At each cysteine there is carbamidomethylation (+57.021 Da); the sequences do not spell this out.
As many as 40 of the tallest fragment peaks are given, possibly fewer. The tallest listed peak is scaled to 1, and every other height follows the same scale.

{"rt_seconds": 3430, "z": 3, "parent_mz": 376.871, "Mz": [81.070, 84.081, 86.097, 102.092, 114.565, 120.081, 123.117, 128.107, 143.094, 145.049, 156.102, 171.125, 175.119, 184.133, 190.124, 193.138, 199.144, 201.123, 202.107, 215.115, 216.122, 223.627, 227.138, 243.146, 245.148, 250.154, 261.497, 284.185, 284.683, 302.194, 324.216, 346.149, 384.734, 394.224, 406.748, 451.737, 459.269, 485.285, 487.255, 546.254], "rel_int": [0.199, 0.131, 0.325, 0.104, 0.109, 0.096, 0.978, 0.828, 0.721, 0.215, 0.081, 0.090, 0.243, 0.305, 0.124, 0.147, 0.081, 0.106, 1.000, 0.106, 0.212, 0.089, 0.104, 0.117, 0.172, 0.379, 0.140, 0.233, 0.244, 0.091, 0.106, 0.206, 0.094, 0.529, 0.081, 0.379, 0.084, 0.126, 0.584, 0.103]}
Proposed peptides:
#1 (ac)-LADLVERDR - 0.75
Interpreted peaks:
  86.097 immonium L/I
  128.107 a1
  156.102 b1
  175.119 y1
  199.144 a2
  215.115 y3-NH3^2
  223.627 y3^2
  227.138 b2
  394.224 y6^2
  451.737 y7^2
  487.255 y8^2

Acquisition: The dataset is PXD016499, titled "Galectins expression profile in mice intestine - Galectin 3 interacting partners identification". Sampled organism(s): Mus musculus. Recorded for this sample: strain: C57BL/6; material: jejunum enterocytes. Protease for the digest: trypsin. Fragmentation by HCD.